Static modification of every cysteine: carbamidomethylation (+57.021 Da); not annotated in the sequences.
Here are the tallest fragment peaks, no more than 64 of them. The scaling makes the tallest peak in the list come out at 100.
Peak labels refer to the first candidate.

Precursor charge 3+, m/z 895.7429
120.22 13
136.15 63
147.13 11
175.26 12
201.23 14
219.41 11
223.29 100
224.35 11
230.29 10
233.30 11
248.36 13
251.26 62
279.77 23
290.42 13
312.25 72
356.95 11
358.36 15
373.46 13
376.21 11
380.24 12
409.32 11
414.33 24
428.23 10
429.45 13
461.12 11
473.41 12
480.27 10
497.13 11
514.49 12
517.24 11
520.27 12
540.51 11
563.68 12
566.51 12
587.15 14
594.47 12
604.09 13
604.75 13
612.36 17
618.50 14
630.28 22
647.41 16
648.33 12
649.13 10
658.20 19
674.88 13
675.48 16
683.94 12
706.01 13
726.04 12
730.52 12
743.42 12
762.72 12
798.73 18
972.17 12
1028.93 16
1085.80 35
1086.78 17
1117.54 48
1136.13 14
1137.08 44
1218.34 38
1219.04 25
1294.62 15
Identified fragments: y1 +R (175.26) | y2 +H (312.25) | y11 (1294.62) | y14++ +AMV (798.73) | y17++ +EAF (972.17) | y19++ +DL (1085.80) | y21++ +YT (1218.34) | b2 +SY (251.26) | b3 +Y (414.33) | b5 +TD (630.28) | b6 +L (743.42) | b5-H2O (612.36) | a2 (223.29) | imm(F) (120.22) | imm(Y) (136.15)
Possible identities:
1. SYYTDLEAFAMVTAGLCHDIDHR (confidence 99%)
Formula: C117H173N31O38S2; Calculated mass: 2684.1999 Da; Precursor error: +2.6 ppm; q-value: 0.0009

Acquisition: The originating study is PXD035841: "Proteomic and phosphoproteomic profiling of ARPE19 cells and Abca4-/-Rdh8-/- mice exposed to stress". The study covers Homo sapiens and Mus musculus. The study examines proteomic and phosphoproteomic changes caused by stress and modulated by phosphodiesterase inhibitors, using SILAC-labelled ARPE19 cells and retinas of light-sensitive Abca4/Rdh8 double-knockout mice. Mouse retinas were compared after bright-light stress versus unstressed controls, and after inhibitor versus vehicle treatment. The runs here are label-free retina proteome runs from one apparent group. Sample conditions: genotype: Abca4-/-Rdh8-/- double knockout; material: retina. The peptides result from digestion with trypsin. Precursors were fragmented using HCD; instrument: Orbitrap Fusion Lumos. MS2 resolution: low (0.5 m/z tolerance).